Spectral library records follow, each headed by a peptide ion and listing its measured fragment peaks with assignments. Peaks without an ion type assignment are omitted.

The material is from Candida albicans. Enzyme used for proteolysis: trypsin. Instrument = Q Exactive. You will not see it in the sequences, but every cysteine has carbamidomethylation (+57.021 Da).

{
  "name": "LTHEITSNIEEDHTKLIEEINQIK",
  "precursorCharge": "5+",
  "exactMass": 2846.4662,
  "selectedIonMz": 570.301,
  "mass": [197.128,215.139,239.115,368.157,380.196,453.245,481.238,502.299,566.330,594.328,615.382,695.375,744.421,855.460,873.471,878.465,919.960,976.536,986.556],
  "rel_int": [22,31,23,20,22,29,84,43,52,44,22,21,47,34,100,25,44,29,59],
  "ion": ["b2-18","b2","internal TH","internal THE","internal HEI","a4","b4","y4","a5","b5","y5","b6","y6","y14^2","y7","y22^3","y15^2","y16^2","y8"]
}
Assignment confidence: near certain

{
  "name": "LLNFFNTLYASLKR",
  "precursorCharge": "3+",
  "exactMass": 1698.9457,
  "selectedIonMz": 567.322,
  "mass": [120.081,136.075,175.119,199.180,228.134,234.123,262.118,363.164,409.186,503.329,574.368,737.430,850.513,951.559,1065.602,1212.679],
  "rel_int": [35,14,18,58,15,22,12,21,19,19,30,100,52,43,75,72],
  "ion": ["imm. F","imm. Y","y1","a2","internal LN","internal NF-28","internal NF","internal FNT","internal NFF","y4","y5","y6","y7","y8","y9","y10"]
}
Assignment confidence: near certain

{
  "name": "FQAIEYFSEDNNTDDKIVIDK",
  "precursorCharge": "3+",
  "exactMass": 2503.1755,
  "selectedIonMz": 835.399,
  "mass": [185.128,259.108,262.141,276.135,314.173,347.172,375.227,460.251,474.296,945.511,958.465,1389.677,1518.735],
  "rel_int": [18,35,39,100,17,93,37,16,34,43,20,25,28],
  "ion": ["internal AI","b2-17","y2","b2","internal AIE","b3","y3","b4","y4","y8","y16^2","y12","y13"]
}
Assignment confidence: near certain